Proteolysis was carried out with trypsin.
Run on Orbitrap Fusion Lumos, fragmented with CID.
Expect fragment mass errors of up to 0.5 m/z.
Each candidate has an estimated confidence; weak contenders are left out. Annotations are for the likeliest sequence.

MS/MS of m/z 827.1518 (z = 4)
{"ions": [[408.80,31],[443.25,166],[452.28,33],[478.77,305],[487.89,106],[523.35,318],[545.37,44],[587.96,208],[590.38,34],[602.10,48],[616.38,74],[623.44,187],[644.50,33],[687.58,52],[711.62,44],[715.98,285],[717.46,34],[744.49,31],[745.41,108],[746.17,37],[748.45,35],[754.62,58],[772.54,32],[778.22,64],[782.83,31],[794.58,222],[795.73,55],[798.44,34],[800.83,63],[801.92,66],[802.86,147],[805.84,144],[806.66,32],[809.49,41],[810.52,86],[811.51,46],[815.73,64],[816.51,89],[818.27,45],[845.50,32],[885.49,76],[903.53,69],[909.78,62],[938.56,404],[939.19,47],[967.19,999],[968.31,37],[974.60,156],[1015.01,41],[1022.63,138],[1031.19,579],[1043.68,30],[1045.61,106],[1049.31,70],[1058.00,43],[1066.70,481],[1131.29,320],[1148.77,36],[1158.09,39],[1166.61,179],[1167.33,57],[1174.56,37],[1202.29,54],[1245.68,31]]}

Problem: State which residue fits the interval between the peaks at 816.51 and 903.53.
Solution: That is a gap of 87.02, so it matches serine (S) (residue mass 87.03).

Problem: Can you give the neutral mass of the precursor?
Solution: (m/z − 1.00728) × 4 = 3304.578 Da.

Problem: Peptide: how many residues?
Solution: Its length is 30 residues.

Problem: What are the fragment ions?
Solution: 967.19: y18++; 1031.19: y19++; 1066.70: y20++; 938.56: y17++; 1131.29: y21++; 523.35: b9++; 715.98: b13++; 587.96: b10++; 623.44: b11++; 1166.61: y22++; 974.60: b8; 745.41: b5; 1045.61: b9; 816.51: b6; 616.38: b4; 903.53: b7; 1202.29: y23++; 545.37: b3; 1174.56: b10; 798.44: b6-H2O; 717.46: y5

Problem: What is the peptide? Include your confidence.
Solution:
- [+229.1629]-GEEAEASAAEAQGGEQAYLAGLAGQYHLER | 0.99

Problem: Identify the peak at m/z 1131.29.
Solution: m/z 1131.29 is due to y21++, that is, the last 21 residues (EAQGGEQAYLAGLAGQYHLER), charge 2+.